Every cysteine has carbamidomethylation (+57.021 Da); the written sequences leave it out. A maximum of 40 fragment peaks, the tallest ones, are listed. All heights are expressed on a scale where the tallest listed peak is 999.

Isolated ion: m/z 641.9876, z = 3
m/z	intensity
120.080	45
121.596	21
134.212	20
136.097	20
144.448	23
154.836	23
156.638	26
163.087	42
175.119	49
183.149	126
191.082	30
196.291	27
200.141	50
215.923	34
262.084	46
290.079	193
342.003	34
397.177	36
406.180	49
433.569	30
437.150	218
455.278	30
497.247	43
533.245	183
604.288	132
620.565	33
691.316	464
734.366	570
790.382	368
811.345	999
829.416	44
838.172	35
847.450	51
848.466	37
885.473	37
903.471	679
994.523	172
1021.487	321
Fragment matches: 120.080 (imm. F); 163.087 (a1); 175.119 (y1); 191.082 (b1); 397.177 (b7-18^2+); 406.180 (b7^2+); 533.245 (y4); 604.288 (y5); 691.316 (y6); 790.382 (y7); 811.345 (b7); 885.473 (y8-18); 903.471 (y8); 1021.487 (b9)
Candidate: [Carbamyl]-FSPNHANPIIVSAGWDR 85%
Modified residues: carbamylation on the N-terminus | Chemical formula: C86H126N26O25 | Mass error: +1.2 ppm | Backbone bonds with an ion: 8 of 16 | Precursor neutral mass: 1922.941 Da

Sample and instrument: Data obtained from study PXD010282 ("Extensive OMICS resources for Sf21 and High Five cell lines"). Species in the dataset: Spodoptera frugiperda and Trichoplusia ni. Recorded for this sample: strain: High Five; material: cells; extract: tryptic peptides, high pH reversed-phase prefractionated; method: MaxQuant Andromeda peak list, HCD FTMS. The proteins had been digested by trypsin. These are deconvoluted peaks, so an ion of higher charge, the precursor included, can appear at its 1+ m/z.